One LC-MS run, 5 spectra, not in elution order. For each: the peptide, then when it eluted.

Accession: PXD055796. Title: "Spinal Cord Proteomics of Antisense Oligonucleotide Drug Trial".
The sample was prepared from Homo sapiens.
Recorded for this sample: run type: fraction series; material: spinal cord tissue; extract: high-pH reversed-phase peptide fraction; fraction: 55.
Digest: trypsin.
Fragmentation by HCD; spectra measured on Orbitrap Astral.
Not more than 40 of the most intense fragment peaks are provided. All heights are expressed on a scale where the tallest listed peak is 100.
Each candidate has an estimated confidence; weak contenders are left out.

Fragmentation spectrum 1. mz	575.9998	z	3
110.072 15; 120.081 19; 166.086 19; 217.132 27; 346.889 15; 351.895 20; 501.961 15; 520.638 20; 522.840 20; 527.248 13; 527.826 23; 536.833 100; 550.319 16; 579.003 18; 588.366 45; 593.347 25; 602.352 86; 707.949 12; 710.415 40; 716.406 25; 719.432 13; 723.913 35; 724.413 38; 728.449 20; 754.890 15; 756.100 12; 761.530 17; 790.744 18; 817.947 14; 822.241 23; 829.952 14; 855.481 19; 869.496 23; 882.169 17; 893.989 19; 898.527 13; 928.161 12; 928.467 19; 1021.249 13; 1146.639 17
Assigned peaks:
- 536.833: b4^2
- 602.352: b5^2
- 724.413: b7^2
- 593.347: b5-H2O^2
- 527.826: b4-H2O^2
- 120.081: F immonium
- 166.086: y1
Match: [TMTpro]-K[TMTpro]FSTMPFLF
ID confidence: 95%
RT: 14.6 min

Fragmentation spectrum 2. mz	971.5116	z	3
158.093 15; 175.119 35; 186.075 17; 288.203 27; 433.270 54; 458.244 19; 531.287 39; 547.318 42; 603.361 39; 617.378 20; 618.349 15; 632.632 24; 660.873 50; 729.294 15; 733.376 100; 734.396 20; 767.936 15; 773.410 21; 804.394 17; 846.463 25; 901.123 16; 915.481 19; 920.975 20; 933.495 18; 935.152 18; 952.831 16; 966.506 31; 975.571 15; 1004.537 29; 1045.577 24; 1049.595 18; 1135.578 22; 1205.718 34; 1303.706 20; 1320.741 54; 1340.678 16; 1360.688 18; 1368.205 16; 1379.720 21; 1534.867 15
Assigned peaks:
- 733.376: b4
- 1320.741: y8
- 433.270: b1
- 660.873: y8^2
- 547.318: b2
- 531.287: y4
- 603.361: y7^2
- 175.119: y1
- 1205.718: y7
- 1004.537: b7
- 288.203: y2
- 846.463: b5
- 1135.578: b8
- 773.410: y6
- 1303.706: y8-NH3
- 915.481: b6-H2O
- 933.495: b6
- 1360.688: b19-H2O^2
- 618.349: b3
- 1534.867: y10
- 158.093: y1-NH3
- 767.936: y10^2
Match: [TMTpro]-QNADISAMQDTIN[Deamidated]K[TMTpro]LENELR
ID confidence: 99%
RT: 9.0 min

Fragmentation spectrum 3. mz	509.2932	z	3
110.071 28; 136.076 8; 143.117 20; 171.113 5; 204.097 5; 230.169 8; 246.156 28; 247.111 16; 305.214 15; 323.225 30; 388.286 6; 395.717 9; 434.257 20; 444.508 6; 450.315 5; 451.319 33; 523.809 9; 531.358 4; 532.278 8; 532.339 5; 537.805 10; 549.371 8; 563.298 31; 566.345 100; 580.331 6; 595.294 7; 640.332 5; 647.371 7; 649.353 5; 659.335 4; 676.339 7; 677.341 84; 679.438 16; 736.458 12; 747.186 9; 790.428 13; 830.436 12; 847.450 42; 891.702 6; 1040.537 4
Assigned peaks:
- 566.345: y2
- 677.341: b3
- 847.450: b5
- 451.319: y1
- 563.298: b2
- 143.117: int. LG-CO
- 434.257: b1
- 679.438: y3
- 305.214: cleaved tag
- 790.428: b4
- 736.458: y4
- 537.805: y7-H2O^2
- 171.113: int. LG
- 649.353: a3
- 659.335: b3-H2O
Match: [TMTpro]-EENLGIDK[TMTpro]
ID confidence: 99%
RT: 4.7 min

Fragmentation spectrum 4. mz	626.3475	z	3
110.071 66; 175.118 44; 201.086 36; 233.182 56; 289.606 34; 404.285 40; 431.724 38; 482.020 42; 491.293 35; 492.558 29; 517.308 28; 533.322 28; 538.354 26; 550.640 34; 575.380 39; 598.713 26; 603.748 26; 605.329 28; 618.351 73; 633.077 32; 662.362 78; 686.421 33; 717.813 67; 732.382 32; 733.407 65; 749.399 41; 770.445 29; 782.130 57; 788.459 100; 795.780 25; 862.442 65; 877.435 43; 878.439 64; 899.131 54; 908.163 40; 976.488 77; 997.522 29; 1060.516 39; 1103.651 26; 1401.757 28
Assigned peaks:
- 788.459: y8
- 662.362: b3
- 976.488: b6
- 618.351: y6
- 733.407: b4
- 862.442: b5
- 175.118: y1
- 404.285: b1
- 770.445: y8-H2O
- 533.322: b2
- 517.308: y5
Match: [TMTpro]-VEEAENIAVTSGVVR
ID confidence: 99%
RT: 7.9 min

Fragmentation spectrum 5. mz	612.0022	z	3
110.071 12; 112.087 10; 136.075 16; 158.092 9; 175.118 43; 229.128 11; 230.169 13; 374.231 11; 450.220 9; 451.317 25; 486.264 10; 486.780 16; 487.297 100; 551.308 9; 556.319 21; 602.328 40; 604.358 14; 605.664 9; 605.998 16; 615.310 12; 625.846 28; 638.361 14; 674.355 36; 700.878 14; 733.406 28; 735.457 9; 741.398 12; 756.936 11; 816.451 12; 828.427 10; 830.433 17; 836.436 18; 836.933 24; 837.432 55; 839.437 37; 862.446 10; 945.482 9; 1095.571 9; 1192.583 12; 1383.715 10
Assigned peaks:
- 487.297: y4
- 175.118: y1
- 602.328: y5
- 674.355: b9^2
- 733.406: b4
- 830.433: b12^2
- 605.998: p-H2O^3
- 486.780: y8^2
- 700.878: y12^2
- 604.358: b3
- 741.398: y6-NH3
- 229.128: y2-NH3
- 486.264: int. TLRN[Deamidated]
- 862.446: b5
- 1383.715: y12-NH3
- 112.087: R-NH3 immonium
- 158.092: y1-NH3
- 551.308: y9^2
- 945.482: b6-H2O
Match: [TMTpro]-EGLEETLRN[Deamidated]LQAR
ID confidence: 99%
RT: 5.5 min